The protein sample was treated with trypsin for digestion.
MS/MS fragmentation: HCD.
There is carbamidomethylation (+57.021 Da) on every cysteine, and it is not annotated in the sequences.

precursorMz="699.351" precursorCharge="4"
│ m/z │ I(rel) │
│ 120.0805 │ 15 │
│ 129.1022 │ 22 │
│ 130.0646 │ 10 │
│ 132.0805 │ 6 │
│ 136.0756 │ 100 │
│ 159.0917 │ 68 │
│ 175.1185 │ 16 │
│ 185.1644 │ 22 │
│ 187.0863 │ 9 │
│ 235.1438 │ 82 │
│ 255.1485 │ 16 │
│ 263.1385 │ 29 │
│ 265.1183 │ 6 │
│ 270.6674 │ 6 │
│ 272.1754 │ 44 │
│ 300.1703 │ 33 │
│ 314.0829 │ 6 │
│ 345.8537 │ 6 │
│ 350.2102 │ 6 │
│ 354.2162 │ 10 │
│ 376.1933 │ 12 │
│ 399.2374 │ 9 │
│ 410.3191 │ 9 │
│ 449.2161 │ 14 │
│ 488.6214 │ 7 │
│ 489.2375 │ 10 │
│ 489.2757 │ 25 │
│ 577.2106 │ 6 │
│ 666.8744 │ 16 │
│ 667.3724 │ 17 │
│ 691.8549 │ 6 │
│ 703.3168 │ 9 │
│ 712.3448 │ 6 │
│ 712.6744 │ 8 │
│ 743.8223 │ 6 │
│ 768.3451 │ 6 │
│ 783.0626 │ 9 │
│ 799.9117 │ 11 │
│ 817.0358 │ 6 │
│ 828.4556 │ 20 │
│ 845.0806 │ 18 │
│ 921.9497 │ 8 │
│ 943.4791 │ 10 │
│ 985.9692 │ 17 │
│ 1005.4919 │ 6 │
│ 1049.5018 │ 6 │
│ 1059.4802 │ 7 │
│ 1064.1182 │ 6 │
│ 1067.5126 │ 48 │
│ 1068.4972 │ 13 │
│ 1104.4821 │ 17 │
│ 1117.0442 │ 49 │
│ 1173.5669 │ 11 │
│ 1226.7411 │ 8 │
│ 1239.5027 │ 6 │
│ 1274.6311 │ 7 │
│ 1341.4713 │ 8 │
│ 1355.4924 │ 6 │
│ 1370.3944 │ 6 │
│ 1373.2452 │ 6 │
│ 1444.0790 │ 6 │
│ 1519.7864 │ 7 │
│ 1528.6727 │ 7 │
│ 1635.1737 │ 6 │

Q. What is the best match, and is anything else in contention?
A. YVWLVYEQ[+0.9840]DRPLKCDEPILSNR
Certainty: confident, 99%
Lower-ranked matches: n/a

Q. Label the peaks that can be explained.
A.
mz,ion
136.08,immonium Y
235.14,a2
159.09,immonium W
1117.04,y18^2
1067.51,y17^2
272.18,internal WL-28
300.17,internal WL
263.14,b2
489.28,y4
828.46,y7
175.12,y1
449.22,b3
376.19,y3
943.48,y8
399.24,internal VWL
350.21,y6^2

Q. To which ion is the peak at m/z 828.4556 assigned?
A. The signal at m/z 828.4556 corresponds to y7, namely the last 7 residues (EPILSNR), charge 1+.

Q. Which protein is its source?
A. Phosphatidylethanolamine-binding protein 1 (PEBP1, P30086), residues 120 to 141.

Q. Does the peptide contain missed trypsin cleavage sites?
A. Cleavage was missed after K13, for a total of 1.

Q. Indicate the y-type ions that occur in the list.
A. y1, y3, y4, y6, y7, y8, y17 and y18.